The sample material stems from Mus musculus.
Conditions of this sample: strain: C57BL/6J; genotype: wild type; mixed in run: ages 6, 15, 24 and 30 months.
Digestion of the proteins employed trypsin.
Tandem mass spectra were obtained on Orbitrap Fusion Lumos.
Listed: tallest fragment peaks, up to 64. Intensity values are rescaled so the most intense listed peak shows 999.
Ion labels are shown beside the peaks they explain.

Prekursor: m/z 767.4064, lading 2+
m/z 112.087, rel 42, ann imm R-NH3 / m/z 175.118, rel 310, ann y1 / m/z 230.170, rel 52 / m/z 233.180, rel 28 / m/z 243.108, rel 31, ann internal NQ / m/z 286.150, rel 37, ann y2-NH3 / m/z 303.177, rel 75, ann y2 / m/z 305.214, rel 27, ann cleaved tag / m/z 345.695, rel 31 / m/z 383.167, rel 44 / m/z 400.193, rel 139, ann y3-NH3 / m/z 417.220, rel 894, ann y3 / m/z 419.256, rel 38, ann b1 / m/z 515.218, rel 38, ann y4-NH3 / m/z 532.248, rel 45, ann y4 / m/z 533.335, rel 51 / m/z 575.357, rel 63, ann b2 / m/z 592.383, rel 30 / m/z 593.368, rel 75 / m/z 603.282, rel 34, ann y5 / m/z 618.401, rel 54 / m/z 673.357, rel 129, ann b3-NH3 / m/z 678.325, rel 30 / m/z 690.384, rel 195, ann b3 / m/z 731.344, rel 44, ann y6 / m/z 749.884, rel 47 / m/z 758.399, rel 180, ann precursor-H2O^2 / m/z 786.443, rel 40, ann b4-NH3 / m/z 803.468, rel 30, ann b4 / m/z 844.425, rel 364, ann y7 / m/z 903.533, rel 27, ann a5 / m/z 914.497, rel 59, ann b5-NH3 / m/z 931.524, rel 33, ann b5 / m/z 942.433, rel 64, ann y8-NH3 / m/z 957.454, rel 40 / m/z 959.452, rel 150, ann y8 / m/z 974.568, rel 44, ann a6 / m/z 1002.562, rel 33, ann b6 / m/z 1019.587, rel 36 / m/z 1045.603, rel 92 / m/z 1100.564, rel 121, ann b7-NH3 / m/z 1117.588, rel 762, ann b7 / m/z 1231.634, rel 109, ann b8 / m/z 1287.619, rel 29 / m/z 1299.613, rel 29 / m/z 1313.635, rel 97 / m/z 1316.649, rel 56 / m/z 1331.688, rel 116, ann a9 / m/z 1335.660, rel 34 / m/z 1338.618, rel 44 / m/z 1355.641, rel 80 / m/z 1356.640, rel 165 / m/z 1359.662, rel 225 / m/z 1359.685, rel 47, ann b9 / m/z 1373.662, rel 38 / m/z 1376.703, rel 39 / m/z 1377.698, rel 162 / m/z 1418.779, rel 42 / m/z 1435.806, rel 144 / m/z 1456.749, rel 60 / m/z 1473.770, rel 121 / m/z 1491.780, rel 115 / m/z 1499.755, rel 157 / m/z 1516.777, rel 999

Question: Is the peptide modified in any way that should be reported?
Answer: Yes; a TMTpro tag on the N-terminus.

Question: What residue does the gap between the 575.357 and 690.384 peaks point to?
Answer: With a residue mass of 115.027, aspartate (D) matches the gap of 115.027.

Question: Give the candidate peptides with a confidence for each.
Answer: (+304.21)-NRDLQADNQR, very strong, 99%

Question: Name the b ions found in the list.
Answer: b1, b2, b3, b4, b5, b6, b7, b8 and b9.

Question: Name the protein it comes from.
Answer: Nuclear distribution protein nudE-like 1 (Ndel1, Q9ERR1), residues 62 to 71.

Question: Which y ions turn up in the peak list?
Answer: y1, y2, y3, y4, y5, y6, y7 and y8.